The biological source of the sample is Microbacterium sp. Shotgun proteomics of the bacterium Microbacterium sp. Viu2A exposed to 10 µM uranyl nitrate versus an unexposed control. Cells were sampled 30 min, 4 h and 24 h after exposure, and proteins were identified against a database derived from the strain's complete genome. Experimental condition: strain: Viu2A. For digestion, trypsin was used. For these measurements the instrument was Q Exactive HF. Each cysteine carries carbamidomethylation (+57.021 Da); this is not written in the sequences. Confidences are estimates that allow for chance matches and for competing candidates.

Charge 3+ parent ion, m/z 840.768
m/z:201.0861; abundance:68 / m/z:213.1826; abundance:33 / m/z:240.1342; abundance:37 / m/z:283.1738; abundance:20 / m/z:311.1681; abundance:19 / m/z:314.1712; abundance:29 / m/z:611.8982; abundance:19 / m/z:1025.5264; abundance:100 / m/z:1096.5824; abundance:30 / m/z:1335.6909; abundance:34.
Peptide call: AELIEATEAGSLPAAAPLEFSAAYK
Confidence: 0.60
Identified fragments: 1025.5264 -> y9, 1335.6909 -> y13, 201.0861 -> b2, 314.1712 -> b3, 240.1342 -> PAA internal, 311.1681 -> PAAA internal